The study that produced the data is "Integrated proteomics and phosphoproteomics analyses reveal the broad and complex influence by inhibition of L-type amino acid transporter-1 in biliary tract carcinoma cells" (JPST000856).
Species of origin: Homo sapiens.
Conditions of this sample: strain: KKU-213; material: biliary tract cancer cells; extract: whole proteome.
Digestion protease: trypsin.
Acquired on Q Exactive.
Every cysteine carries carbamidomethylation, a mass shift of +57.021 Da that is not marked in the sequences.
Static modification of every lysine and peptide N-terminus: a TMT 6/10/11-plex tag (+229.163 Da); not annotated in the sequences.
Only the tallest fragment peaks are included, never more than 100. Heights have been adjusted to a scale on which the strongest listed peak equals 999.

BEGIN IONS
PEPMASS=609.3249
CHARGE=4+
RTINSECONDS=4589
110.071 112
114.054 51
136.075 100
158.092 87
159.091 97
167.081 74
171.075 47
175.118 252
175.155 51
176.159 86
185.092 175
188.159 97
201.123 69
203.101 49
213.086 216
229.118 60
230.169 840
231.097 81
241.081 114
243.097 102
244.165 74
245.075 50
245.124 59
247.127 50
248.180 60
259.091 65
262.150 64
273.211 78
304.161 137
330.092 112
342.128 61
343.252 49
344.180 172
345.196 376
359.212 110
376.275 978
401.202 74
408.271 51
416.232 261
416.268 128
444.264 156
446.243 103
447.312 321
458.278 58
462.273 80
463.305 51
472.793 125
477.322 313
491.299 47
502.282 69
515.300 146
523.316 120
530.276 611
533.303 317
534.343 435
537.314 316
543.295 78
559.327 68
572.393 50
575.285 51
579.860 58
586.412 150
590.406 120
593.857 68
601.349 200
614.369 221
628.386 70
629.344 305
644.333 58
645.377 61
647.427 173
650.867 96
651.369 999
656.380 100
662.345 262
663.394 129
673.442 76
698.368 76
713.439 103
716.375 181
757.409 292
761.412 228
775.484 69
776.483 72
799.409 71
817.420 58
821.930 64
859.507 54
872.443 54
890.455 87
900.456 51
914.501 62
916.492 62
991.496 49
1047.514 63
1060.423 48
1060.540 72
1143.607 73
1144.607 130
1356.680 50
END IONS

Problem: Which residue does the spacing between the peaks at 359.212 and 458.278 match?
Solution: With a residue mass of 99.068, valine (V) matches the gap of 99.066.

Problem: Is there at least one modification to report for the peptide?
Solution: No, none.

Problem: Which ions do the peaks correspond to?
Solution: {"376.275": "y1", "447.312": "y2", "534.343": "y3", "359.212": "b1", "458.278": "b2", "408.271": "b3++", "472.793": "b4++", "537.314": "b5++", "593.857": "b6++", "651.369": "b7++", "757.409": "b9++", "821.930": "b10++", "645.377": "y4-H2O", "342.128": "PDE internal", "230.169": "intact tag"}

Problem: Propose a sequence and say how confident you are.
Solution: {"EVKEEIDPDEEESAK": "99%"}

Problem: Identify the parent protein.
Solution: Ribosome biogenesis protein BMS1 homolog (BMS1, Q14692), residues 808 to 822.

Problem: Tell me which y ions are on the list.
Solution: y1, y2 and y3.

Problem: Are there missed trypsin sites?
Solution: Total missed: 1 (after K3).